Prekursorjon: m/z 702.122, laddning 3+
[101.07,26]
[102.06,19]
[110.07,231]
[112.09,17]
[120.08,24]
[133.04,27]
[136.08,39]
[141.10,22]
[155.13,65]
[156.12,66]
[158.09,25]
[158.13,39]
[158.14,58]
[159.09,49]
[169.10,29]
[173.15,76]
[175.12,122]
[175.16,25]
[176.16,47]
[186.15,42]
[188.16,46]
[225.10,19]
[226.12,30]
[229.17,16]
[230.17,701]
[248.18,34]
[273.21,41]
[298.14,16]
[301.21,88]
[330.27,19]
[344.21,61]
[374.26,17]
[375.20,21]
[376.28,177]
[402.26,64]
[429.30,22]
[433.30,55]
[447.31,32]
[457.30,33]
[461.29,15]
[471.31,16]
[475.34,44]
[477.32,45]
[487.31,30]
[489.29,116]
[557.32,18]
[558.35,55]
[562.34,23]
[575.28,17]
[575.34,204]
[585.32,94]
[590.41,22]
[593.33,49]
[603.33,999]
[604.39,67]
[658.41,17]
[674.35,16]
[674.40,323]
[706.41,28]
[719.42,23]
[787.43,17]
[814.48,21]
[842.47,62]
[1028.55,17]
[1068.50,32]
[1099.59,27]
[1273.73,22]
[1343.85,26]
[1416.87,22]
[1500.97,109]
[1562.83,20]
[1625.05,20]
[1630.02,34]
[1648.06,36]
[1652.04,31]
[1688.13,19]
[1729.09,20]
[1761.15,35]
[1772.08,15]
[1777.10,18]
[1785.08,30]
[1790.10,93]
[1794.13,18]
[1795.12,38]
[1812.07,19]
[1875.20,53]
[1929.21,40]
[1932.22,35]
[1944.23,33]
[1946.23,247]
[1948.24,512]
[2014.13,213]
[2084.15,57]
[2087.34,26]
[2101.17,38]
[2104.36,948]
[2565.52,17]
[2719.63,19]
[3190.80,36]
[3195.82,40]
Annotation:
102.06  imm(E)
230.17  cleaved tag
344.21  b1
376.28  y1
429.30  a2
457.30  b2
475.34  y2
558.35  b3
604.39  y3
719.42  y4
1500.97  b7
1630.02  b8
1648.06  y8
1729.09  b9
1761.15  y9
2104.36  precursor
Assignment: [TMT6plex]-NITK[TMT6plex]LK[TMT6plex]DEVK[TMT6plex] (0.90)
Mods: a TMT 6/10/11-plex tag on the N-terminus, a TMT 6/10/11-plex tag on K4, a TMT 6/10/11-plex tag on K6 and a TMT 6/10/11-plex tag on K10 | Elemental formula: C84[13C]16H174N18[15N]4O25 | Calculated monoisotopic mass: 2103.3439 Da | Explained intensity: 30% | Protein: RNA-binding protein 26 (RBM26, Q5T8P6) | Species: Homo sapiens | Order taken from the database: K4-K6

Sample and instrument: Sample: Homo sapiens. Protease for the digest: trypsin. Data were collected on Q Exactive HF-X. Fragments with a clear isotope pattern were recalculated as singly charged ions.